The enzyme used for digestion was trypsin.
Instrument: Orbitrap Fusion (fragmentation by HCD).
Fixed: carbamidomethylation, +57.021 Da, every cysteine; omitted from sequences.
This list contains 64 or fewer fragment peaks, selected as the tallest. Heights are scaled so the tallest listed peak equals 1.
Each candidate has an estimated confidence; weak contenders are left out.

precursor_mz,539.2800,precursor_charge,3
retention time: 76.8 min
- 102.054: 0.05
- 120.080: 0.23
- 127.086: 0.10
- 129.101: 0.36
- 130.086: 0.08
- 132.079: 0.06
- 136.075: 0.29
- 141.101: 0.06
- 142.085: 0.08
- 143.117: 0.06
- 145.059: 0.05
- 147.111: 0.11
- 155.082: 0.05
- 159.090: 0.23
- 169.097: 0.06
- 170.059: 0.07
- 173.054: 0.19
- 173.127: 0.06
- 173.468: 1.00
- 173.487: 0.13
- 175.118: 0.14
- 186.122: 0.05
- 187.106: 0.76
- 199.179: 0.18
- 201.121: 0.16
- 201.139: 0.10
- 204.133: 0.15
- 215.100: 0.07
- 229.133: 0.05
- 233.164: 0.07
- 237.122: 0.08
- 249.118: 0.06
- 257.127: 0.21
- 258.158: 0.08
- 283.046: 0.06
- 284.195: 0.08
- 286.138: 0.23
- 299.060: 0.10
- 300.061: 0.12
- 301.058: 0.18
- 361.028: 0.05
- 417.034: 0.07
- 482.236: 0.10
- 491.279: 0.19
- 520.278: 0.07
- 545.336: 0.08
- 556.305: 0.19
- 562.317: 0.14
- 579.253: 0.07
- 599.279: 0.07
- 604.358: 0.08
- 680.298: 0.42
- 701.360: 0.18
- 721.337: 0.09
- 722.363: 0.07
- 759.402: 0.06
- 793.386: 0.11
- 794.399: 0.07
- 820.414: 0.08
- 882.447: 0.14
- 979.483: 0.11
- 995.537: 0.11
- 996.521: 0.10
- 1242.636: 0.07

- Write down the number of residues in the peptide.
  Length: 14 residues.

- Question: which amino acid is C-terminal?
  K (lysine).

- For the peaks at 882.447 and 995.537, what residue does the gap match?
  A difference of 113.090 is observed; it matches leucine or isoleucine (L/I), residue mass 113.084.

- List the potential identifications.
  1. DVYDKLDYLSSLGK	almost certain

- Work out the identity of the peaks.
  - 129.10: y1-H2O
- 130.09: y1-NH3
- 136.08: immonium Y
- 147.11: y1
- 186.12: y2-H2O
- 187.11: a2
- 204.13: y2
- 215.10: b2
- 491.28: y5
- 562.32: y10²⁺
- 604.36: y6
- 701.36: y12²⁺
- 882.45: y8
- 995.54: y9

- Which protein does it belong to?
  Polypeptide N-acetylgalactosaminyltransferase 3 (ROHU_035745, A0A498L6I4), residues 178 to 191.

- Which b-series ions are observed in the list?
  b2.